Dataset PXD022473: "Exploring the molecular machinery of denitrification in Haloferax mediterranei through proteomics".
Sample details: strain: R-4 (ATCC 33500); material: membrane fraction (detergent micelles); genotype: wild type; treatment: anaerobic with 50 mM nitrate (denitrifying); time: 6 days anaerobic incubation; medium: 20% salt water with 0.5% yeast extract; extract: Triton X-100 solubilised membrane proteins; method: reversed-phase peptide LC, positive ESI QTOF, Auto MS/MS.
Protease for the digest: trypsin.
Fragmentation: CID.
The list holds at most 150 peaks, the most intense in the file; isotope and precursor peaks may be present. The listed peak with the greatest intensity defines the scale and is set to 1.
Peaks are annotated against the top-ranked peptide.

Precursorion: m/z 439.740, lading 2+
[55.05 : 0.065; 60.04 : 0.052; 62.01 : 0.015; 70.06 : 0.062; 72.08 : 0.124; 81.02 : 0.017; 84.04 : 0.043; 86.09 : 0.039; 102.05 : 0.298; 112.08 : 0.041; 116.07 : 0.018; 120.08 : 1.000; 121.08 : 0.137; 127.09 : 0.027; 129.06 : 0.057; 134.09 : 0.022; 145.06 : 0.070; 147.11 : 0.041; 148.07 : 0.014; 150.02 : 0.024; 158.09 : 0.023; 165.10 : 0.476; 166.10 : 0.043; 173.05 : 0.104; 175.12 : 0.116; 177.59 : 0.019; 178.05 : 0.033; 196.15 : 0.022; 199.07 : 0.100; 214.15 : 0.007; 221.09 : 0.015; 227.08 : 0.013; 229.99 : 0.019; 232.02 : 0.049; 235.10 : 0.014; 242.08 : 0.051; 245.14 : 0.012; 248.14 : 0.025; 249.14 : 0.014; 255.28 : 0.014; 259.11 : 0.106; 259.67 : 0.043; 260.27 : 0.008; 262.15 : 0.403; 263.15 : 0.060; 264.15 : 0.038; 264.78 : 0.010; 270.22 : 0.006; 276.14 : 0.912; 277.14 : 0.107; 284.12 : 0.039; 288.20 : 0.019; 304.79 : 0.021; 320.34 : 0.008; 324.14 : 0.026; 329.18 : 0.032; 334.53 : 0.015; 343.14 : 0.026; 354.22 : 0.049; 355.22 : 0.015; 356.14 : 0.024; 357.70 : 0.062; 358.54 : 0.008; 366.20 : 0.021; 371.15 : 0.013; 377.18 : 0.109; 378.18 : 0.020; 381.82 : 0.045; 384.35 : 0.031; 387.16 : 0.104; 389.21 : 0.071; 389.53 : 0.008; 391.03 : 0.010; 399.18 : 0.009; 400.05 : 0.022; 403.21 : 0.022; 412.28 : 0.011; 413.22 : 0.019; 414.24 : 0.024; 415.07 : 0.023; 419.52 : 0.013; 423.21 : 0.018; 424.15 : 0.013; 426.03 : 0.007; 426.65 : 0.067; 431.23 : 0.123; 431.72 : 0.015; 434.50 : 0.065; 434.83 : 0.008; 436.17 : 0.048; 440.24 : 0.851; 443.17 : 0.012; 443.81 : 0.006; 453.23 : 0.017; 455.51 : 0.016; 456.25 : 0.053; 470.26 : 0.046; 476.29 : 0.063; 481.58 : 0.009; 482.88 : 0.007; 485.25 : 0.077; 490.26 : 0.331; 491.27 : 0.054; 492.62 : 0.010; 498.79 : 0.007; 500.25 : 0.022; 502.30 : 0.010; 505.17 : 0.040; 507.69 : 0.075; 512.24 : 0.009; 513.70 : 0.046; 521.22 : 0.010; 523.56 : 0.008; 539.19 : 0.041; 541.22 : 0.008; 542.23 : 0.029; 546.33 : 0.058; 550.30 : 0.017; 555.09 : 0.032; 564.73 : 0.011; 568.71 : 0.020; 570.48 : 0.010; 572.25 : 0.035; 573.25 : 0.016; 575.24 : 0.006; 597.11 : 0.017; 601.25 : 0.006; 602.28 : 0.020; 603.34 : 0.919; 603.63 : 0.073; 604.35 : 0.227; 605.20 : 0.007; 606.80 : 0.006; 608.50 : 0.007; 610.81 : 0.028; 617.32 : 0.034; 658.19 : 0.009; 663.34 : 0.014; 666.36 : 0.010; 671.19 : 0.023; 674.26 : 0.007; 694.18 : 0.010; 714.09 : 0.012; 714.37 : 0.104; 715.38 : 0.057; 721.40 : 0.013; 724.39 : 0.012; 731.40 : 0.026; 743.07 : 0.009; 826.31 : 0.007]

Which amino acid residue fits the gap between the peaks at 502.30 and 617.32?
Difference 115.02, in line with aspartate (D) (residue mass 115.03).

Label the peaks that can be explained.
y1 +R = 175.12; y2 +S = 262.15; y3 +D = 377.18; y4 +I = 490.26; y5 +I = 603.34; y6 +Q = 731.40; y6^2 = 366.20; b2 +FQ = 276.14; b4 +II = 502.30; b5 +D = 617.32; y1-NH3 = 158.09; y6-NH3 = 714.37; y6-NH3^2 = 357.70; b2-NH3 = 259.11; a2 = 248.14; parent-NH3^2 = 431.23; internal QIID = 470.26; immonium S = 60.04; immonium L/I = 86.09; immonium F = 120.08; immonium F 13C = 121.08; y2 13C = 263.15; b2 13C = 277.14; y4 13C = 491.27; y5 13C = 604.35; y6-NH3 13C = 715.38

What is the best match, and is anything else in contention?
FQIIDSR (99%)

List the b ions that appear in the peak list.
b2, b4 and b5.

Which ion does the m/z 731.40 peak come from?
The peak at m/z 731.40 is y6: the last 6 residues (QIIDSR), charge 1+.

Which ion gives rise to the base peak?
mz=120.08; ion=immonium F; description=the immonium ion of phenylalanine

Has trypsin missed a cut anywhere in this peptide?
The peptide contains none.